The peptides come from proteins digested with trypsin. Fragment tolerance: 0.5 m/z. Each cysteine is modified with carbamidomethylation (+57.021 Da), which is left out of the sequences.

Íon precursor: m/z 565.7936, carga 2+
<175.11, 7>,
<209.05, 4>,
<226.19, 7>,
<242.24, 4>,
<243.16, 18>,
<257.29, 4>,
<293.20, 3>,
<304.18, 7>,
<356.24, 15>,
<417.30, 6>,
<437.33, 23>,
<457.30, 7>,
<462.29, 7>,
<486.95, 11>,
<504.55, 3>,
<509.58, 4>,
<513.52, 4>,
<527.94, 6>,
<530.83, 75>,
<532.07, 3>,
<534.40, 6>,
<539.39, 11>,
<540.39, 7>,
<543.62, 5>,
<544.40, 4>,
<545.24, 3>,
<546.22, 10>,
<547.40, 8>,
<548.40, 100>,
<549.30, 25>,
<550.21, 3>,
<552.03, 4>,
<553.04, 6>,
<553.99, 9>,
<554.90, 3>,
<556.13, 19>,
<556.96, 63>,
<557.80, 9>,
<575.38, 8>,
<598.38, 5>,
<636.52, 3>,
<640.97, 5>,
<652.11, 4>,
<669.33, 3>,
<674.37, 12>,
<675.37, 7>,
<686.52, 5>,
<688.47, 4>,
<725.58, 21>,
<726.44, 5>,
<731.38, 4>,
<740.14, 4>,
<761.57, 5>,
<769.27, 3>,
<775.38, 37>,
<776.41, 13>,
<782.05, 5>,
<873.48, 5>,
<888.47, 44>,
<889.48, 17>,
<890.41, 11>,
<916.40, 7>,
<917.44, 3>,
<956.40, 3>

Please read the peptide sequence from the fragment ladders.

At charge 2+, a precursor m/z of 565.7936 gives a neutral mass of 1129.573 Da.

The y ladder begins at 19.018 (water plus a proton) and is read from the C-terminus:
y1 175.11: +156.09 = R
y2 304.18: +129.07 = E
y3 417.30: +113.12 = L/I
y4 546.22: +128.92 = E
y5 674.37: +128.15 = K/Q
y6 775.38: +101.01 = T
y7 888.47: +113.09 = L/I
Delta mass, final y ion to intact peptide (MH+): 242.11 = possibly E + L/I, or K/Q + N

Starting from a proton (1.007), the b series reads from the N-terminus:
b2 243.16: +242.15 = possibly E + L/I, or K/Q + N
b3 356.24: +113.08 = L/I
b4 457.30: +101.06 = T
b ion 956.40: +499.10 = a gap (residues unknown)
From the end of the b ladder to the whole peptide (MH+, less water): 156.17 = R

What the steps support is [gap 242.15]LT(K/Q)ELER; they leave the rest open. L is written for L/I.

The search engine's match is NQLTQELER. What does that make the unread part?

The gap of 242.15 is NQ, calculated 242.102.
The whole peptide comes to 1129.573 Da, against 1129.573 measured.

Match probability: 99%
Fragment assignments:
y1 175.11
y2 304.18
y3 417.30
y4 546.22
y5 674.37
y6 775.38
y7 888.47
b2 243.16
b3 356.24
b4 457.30
b8 956.40
b2-NH3 226.19
parent-H2O++ 556.96
y5 M+1 675.37
y6 M+1 776.41
y7 M+1 889.48